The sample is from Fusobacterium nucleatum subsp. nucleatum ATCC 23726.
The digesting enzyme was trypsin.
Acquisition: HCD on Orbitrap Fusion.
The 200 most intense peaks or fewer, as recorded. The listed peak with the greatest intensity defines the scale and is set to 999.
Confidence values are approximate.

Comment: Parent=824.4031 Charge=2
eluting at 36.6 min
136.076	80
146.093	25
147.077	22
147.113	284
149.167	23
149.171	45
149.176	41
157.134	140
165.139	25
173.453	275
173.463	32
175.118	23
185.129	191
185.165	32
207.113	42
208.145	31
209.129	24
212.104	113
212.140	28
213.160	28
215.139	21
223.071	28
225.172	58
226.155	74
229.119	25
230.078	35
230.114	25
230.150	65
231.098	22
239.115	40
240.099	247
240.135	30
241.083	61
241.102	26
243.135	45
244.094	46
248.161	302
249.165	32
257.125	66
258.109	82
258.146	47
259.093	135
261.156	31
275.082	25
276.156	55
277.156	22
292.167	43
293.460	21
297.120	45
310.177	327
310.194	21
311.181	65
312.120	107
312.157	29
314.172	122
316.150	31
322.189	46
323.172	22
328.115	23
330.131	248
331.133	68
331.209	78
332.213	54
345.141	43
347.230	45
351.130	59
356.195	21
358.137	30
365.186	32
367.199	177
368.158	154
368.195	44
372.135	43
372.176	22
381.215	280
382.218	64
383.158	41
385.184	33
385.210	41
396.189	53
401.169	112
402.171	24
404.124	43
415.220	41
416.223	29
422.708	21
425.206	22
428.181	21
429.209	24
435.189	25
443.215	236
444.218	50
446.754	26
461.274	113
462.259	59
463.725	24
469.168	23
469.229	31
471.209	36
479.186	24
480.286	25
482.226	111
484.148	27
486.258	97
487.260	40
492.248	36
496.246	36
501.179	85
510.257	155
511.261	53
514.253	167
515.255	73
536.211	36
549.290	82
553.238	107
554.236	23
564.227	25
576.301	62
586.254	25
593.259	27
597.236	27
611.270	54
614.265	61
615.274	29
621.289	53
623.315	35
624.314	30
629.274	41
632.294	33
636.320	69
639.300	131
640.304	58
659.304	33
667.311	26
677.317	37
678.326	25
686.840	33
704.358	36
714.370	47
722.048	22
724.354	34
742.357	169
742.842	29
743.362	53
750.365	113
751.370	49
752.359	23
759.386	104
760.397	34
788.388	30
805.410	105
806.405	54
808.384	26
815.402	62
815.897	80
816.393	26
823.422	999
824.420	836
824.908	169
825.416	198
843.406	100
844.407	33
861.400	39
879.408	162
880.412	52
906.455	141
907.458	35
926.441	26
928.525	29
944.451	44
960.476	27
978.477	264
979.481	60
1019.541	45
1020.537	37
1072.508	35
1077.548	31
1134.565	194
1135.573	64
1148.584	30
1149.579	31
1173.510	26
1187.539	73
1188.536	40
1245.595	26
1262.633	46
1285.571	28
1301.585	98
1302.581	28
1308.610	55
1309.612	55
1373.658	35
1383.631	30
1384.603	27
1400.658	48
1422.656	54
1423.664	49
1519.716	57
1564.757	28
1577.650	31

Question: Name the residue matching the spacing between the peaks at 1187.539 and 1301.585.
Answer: The interval measures 114.046 and matches asparagine (N), residue mass 114.043.

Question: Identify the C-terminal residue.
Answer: Lysine (K)

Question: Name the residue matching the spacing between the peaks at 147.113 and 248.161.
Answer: Gap 101.048: threonine (T), residue mass 101.048.

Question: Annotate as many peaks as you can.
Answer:
  147.11 y1
  248.16 y2
  347.23 y3
  461.27 y4
  576.30 y5
  704.36 y6
  805.41 y7
  906.46 y8
  1019.54 y9
  1148.58 y10
  1308.61 y11
  1422.66 y12
  1519.72 y13
  226.16 b2
  629.27 b5
  742.36 b6
  843.41 b7
  944.45 b8
  1072.51 b9
  1187.54 b10
  1301.59 b11
  1400.66 b12
  230.15 y2-H2O
  788.39 y7-NH3
  208.15 b2-H2O
  209.13 b2-NH3
  322.19 b3-H2O
  323.17 b3-NH3
  926.44 b8-H2O
  463.73 b8-H2O^2
  1383.63 b12-NH3
  742.84 b13-NH3^2
  815.40 p-H2O^2
  815.90 p-NH3^2
  345.14 int. TQD
  358.14 int. QDN
  372.14 int. PNC(cam)
  404.12 int. NC(cam)E
  501.18 int. PNC(cam)E
  614.27 int. PNC(cam)EI
  249.17 y2+i
  615.27 int. PNC(cam)EI+i
  743.36 b6+i
  816.39 p-NH3^2+i
  844.41 b7+i
  907.46 y8+i
  1020.54 y9+i
  1149.58 y10+i
  1188.54 b10+i
  1302.58 b11+i
  1309.61 y11+i
  1423.66 y12+i

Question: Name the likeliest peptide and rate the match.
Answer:
  KPNC(cam)EITTQDNVTK (confident)
Apparently also in the isolation window: EQQQGVVENSSSVEK/2 at m/z 824.39, with b2 258.11, y2 276.16, y4 462.26, y5 549.29, y6 636.32, y7 750.37, y8 879.41, y9 978.48, y10 1077.55, y11 1134.57, y12 1262.63